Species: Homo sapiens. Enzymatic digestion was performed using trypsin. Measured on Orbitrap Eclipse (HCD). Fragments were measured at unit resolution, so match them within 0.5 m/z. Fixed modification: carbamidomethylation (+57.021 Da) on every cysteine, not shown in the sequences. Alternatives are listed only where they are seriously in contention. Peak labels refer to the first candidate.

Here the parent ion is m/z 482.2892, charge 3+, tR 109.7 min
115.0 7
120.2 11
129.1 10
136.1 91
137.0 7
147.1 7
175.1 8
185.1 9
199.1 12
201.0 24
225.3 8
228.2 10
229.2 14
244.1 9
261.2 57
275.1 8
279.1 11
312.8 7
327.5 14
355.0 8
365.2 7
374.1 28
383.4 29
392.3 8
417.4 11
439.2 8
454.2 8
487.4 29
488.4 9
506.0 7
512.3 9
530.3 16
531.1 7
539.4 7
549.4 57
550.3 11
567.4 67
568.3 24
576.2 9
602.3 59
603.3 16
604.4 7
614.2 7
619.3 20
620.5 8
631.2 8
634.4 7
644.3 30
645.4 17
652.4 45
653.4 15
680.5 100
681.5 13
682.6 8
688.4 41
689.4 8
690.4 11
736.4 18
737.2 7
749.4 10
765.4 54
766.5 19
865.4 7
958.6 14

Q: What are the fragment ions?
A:
mz,ion
147.1,y1
261.2,y2
487.4,y4
602.3,y5
765.4,y6
567.4,b5
680.5,b6
958.6,b8
129.1,y1-H2O
549.4,b5-H2O
539.4,a5
383.4,y6++ or b3
136.1,Imm-Y
488.4,y4 13C
550.3,b5-H2O 13C
568.3,b5 13C
603.3,y5 13C
681.5,b6 13C
766.5,y6 13C

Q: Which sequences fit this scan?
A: IRLPSLYDLINK, 99%